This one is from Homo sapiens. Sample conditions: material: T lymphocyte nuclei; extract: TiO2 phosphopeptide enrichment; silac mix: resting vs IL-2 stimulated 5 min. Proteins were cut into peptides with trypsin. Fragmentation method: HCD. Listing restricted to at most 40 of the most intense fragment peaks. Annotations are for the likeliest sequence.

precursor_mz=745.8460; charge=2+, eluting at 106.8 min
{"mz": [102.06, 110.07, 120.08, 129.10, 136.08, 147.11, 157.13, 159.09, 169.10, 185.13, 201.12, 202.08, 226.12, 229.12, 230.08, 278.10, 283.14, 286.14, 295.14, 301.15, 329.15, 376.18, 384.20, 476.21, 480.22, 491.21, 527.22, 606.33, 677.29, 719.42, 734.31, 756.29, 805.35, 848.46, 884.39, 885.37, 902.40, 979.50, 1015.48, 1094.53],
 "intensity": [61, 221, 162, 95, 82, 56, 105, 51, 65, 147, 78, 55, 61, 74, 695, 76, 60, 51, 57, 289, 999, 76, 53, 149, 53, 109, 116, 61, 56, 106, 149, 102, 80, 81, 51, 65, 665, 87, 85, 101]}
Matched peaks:
y1+ 147.11
y3+ 376.18
y4+ 491.21
y5+ 677.29
y6+ 734.31
y7+ 805.35
y8+ 902.40
y9+ 1015.48
b2+ 230.08
b3+ 329.15
b4+ 476.21
y1-H2O+ 129.10
y8-H2O+ 884.39
y8-NH3+ 885.37
a2+ 202.08
a3+ 301.15
int PA 169.10
int PAG 226.12
int PAGWD 527.22
immonium F 120.08
immonium W 159.09
Ranking:
- (+43.01)-DAVFIPAGWDNDK: 99%
Chemical formula: C67H95N17O22
Mass error: -4.2 ppm
Share of listed intensity explained: 71%
Protein match: Cytoplasmic dynein 1 light intermediate chain 1 (DYNC1LI1, Q9Y6G9)
Location: 319-331
Organism: Homo sapiens
Precursor neutral mass: 1489.677 Da